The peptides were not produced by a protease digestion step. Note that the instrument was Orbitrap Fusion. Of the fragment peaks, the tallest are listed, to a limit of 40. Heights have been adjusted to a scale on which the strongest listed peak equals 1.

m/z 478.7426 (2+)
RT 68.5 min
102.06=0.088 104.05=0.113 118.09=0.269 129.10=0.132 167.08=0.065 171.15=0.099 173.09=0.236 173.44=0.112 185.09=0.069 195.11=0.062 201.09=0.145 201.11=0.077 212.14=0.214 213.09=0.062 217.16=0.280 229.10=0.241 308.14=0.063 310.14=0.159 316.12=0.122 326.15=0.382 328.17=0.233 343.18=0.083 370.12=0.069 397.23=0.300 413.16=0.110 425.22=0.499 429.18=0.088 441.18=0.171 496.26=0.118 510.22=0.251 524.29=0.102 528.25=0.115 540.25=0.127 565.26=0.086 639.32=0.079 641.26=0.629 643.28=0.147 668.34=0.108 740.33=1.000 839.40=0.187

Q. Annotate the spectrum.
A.
y1+ +V 118.09
y2+ +V 217.16
b2+ +AE 201.09
b3+ +D 316.12
b4+ +P 413.16
b5+ +P 510.22
b6+ +M 641.26
b7+ +V 740.33
b8+ +V 839.40
a2+ 173.09
internal DP-CO 185.09
internal PP 195.11
internal PM-CO 201.11
internal DP 213.09
internal PM 229.10
internal DPP 310.14
internal PPM 326.15
internal PMV 328.17
internal PPMV 425.22
internal DPPM 441.18
internal PPMVV 524.29
imm E 102.06
imm M 104.05

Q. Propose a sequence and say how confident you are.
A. AEDPPMVVV
Confidence in the match: confident

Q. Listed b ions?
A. b2, b3, b4, b5, b6, b7 and b8.

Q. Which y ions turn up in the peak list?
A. y1 and y2.